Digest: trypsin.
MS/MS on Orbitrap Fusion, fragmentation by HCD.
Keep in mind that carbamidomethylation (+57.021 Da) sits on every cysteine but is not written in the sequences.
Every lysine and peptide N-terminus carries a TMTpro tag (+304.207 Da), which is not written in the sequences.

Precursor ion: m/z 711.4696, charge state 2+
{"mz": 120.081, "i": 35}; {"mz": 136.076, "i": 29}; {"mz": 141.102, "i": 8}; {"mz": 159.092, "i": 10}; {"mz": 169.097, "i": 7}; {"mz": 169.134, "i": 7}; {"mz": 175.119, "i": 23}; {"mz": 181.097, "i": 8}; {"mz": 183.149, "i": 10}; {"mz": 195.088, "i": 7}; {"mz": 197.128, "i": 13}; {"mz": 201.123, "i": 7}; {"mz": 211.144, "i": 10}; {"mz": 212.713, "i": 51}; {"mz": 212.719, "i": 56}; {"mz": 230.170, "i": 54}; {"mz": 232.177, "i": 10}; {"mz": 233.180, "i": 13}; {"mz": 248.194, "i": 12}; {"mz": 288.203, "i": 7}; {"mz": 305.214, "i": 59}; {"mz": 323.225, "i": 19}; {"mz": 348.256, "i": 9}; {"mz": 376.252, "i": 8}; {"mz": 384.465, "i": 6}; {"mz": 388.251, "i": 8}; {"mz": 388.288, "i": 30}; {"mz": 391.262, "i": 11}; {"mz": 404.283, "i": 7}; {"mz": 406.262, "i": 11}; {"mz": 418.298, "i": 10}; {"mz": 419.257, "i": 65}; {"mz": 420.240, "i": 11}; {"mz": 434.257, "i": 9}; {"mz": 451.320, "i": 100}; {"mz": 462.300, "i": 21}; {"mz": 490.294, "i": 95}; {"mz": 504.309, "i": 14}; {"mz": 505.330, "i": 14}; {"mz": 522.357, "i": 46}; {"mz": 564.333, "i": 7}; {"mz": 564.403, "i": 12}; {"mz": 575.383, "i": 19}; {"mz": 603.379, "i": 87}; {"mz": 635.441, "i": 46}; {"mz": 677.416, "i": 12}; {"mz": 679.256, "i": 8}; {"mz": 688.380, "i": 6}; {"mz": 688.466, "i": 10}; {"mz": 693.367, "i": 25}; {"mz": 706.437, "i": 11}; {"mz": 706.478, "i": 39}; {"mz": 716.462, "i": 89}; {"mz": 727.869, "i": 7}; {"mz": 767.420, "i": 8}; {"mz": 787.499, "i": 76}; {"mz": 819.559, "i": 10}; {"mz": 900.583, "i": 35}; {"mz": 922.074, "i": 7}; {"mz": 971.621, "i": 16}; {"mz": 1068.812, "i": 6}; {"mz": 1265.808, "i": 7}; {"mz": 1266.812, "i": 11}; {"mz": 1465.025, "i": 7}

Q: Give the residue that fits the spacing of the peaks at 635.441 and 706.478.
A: The observed gap, 71.037, agrees with the residue mass of alanine (A), 71.037.

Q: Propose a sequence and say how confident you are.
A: NALLALAK
Estimated probability: 0.99

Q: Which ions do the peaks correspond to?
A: 305.214 whole tag; 391.262 a_1; 419.257 b_1; 451.320 y_1; 462.300 a_2; 490.294 b_2; 505.330 y_2-NH3; 522.357 y_2; 575.383 a_3; 603.379 b_3; 635.441 y_3; 688.466 y_4-H2O; 706.478 y_4; 716.462 b_4; 787.499 b_5; 819.559 y_5; 900.583 b_6; 971.621 b_7